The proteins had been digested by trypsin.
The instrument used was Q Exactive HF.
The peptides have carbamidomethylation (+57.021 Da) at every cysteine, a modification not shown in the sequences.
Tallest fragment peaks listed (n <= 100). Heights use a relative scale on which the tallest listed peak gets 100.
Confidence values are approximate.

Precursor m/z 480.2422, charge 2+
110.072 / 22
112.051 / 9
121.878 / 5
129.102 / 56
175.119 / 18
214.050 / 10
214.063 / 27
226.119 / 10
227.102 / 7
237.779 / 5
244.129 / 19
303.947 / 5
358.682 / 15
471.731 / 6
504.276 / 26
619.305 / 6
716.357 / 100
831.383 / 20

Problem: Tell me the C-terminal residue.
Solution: Arginine (R)

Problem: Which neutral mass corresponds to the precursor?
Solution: 958.470 Da = 2 × (m/z − 1.00728).

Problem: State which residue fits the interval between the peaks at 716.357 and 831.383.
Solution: Gap: 115.026 | Match: aspartate (D) | Residue mass: 115.027

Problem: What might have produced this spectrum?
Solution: KDPDVTER (99%)

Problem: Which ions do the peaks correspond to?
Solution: 175.12 = y1, 226.12 = b2-H2O, 227.10 = b2-NH3, 244.13 = b2, 358.68 = y6^2, 471.73 = p-NH3^2, 504.28 = y4, 619.31 = y5, 716.36 = y6, 831.38 = y7

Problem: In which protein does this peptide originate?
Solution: Supervillin (Svil, Q8K4L3), residues 136 to 143.